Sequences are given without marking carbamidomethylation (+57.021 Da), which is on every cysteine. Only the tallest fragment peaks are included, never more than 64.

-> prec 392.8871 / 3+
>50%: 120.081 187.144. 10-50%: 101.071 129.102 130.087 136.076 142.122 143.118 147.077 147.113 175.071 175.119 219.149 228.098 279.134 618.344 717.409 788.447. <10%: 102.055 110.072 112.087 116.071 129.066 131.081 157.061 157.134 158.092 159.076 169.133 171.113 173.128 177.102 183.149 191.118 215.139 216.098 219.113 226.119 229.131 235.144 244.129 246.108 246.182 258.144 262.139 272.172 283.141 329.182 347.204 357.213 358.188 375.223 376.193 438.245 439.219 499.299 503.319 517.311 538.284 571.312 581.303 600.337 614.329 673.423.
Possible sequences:
1) TISSAVDKLDK	99%
Modifications: none
Chemical formula: C50H89N13O19
Explained intensity: 40%
Protein match: Histidine--tRNA ligase, mitochondrial (NCU06914, Q7S3D9)
Residues: 263-273
Observed mass: 1175.639 Da
Order taken from the database: T1-I2
Peak assignments:
147.113,y1
262.139,y2
375.223,y3
503.319,y4
618.344,y5
717.409,y6
788.447,y7
438.245,y8^2+
215.139,b2
129.102,y1-H2O
130.087,y1-NH3
244.129,y2-H2O
357.213,y3-H2O
600.337,y5-H2O
187.144,a2
228.098,int. SSA-H2O
246.108,int. SSA
258.144,int. SAV

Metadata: Source organism: Neurospora crassa. Experimental condition: strain: FGSC 2489; genotype: wild type; medium: Vogel's salts, pre-grown on 2% sucrose; treatment: glucomannodextrins; dose: 2 mM; time: 2 minute. Proteins were subjected to digestion with trypsin. Measured on Q Exactive.